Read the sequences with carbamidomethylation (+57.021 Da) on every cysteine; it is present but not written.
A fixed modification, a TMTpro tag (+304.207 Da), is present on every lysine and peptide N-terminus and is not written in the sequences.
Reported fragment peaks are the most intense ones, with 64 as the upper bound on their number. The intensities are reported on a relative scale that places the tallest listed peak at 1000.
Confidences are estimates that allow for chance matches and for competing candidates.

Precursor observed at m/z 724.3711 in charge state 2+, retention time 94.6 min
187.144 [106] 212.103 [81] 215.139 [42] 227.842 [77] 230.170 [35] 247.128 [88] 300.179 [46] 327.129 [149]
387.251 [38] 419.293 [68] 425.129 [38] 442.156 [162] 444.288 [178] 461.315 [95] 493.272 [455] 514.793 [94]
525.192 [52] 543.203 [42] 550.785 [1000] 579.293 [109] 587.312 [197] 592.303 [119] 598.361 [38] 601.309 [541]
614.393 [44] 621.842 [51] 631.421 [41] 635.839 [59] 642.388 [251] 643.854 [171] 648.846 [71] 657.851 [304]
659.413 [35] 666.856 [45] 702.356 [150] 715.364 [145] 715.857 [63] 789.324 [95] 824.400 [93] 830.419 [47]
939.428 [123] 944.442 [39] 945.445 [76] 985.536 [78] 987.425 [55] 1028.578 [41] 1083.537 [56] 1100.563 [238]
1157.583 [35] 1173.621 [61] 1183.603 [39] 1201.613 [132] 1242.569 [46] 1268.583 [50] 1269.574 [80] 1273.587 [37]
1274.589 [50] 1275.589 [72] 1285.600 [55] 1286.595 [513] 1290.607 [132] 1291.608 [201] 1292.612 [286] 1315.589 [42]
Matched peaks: 187.144: internal TL-CO; 212.103: internal PN; 215.139: internal TL; 247.128: y2; 327.129: internal PND; 442.156: internal PNDD; 461.315: b1; 493.272: b6++; 543.203: internal PNDDT; 550.785: b7++; 592.303: b8-H2O++; 601.309: b8++; 631.421: a3; 642.388: b3-NH3; 648.846: b9-H2O++; 657.851: b9++; 659.413: b3; 715.364: precursor-H2O++; 715.857: precursor-NH3++; 789.324: y7; 985.536: b6; 987.425: y9; 1083.537: b7-NH3; 1100.563: b7; 1173.621: a8; 1183.603: b8-H2O; 1201.613: b8
What it could be: {"RPTPNDDTLD": "99%"}
Calculated mass: 1446.7275 Da
Error: +0.1 ppm
Explained intensity: 56%
Bond coverage: 6 of 9
Protein match: Hydroxymethylglutaryl-CoA synthase, cytoplasmic (HMGCS1, Q01581)
Residues: 469-478
Species: Homo sapiens
Observed mass: 1446.728 Da
Order not shown by the fragments: P2-T3, P4-D6

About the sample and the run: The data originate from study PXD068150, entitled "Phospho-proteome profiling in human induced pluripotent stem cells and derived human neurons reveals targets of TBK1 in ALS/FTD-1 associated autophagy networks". The sample was sourced from Homo sapiens. Recorded for this sample: method: TMTpro 18-plex, Orbitrap HCD MS2. The peptides come from proteins digested with trypsin. Fragmentation was carried out by HCD.